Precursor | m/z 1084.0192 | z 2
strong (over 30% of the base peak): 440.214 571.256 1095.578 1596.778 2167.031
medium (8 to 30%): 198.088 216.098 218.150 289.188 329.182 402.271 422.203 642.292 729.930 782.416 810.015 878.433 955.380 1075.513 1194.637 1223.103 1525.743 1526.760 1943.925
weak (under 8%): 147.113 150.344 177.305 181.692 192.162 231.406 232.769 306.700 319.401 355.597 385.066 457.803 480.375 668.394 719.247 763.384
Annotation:
b4: 440.214
prec: 2167.031
y10: 1095.578
y15: 1596.778
b5: 571.256
b4-H2O: 422.203
y7: 782.416
y3: 289.188
b6: 642.292
b9-H2O: 955.380
internal SQ: 216.098
prec-NH3^2: 1075.513
y14: 1525.743
y2: 218.150
internal ISQ: 329.182
y4: 402.271
y11: 1194.637
internal SQ-H2O: 198.088
y14^2: 763.384
y1: 147.113
Peptide: (pyro)-QISQMADDTVAELDQHLAAK (0.99)
Modified residues: cyclisation to pyroglutamate on the N-terminus
Monoisotopic mass: 2166.0263 Da
Intensity explained: 76%
Protein match: Ribosome-recycling factor, mitochondrial (Mrrf, Q9D6S7)
Position in protein: 237-256
Protein's organism: Mus musculus
Order not fixed by the main ion series: Q1-Q4, D7-T9, A11-L13, D14-H16

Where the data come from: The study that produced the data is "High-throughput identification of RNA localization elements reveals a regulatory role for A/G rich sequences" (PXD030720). organism=Mus musculus. Conditions of this sample: material: RNA pull-down eluate from differentiated neuronal cell lysate; extract: desthiobiotinylated RNA affinity purification. Cleavage enzyme: trypsin. The instrument was Q Exactive HF. Multiply charged fragments may be listed at their singly charged m/z, since the data were charge-deconvoluted.